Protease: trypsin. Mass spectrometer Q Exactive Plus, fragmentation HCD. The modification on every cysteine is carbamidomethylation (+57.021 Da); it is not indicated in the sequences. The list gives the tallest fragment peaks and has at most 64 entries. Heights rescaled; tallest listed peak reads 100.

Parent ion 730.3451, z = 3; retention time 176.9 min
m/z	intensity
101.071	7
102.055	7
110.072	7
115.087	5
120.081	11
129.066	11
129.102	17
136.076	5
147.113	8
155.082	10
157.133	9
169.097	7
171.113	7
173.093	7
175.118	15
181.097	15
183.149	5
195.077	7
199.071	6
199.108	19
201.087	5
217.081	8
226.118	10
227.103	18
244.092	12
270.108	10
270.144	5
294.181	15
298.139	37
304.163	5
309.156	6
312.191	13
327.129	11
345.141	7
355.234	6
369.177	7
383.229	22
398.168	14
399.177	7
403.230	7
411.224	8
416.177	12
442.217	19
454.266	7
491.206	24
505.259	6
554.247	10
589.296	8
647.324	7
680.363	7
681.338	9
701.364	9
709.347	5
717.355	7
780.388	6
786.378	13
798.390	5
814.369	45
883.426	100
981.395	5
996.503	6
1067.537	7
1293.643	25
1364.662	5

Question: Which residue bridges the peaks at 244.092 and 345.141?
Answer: The spacing comes out at 101.049. That corresponds to threonine (T), residue mass 101.048.

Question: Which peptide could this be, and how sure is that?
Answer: {"GADTAPTLAPEALPS[+79.9663]QGEVER": "99%"}

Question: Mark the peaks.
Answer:
- y1, 175.118
- y2, 304.163
- y3, 403.230
- y5, 589.296
- y6, 717.355
- y8, 981.395
- y8++, 491.206
- b2, 129.066
- b3, 244.092
- b4, 345.141
- b5, 416.177
- b9, 798.390
- y7-H3PO4, 786.378
- y8-H3PO4, 883.426
- y8-H3PO4++, 442.217
- y9-H3PO4, 996.503
- y10-H3PO4, 1067.537
- y12-H3PO4, 1293.643
- y12-H3PO4++, 647.324
- y13-H3PO4, 1364.662
- b4-H2O, 327.129
- b5-H2O, 398.168
- b8-H2O, 709.347
- b9-H2O, 780.388
- a2, 101.071
- TA-H2O internal, 155.082
- AP internal, 169.097
- PT-CO internal, 171.113
- TA internal, 173.093
- PT-H2O internal, 181.097
- DT-H2O internal, 199.071
- PT internal, 199.108
- EA internal, 201.087
- DT internal, 217.081
- PE internal, 227.103
- TAP internal, 270.144
- PTL-H2O internal, 294.181
- APE internal, 298.139
- PTL internal, 312.191
- APEA internal, 369.177
- APTL internal, 383.229
- LAPE internal, 411.224
- immonium E, 102.055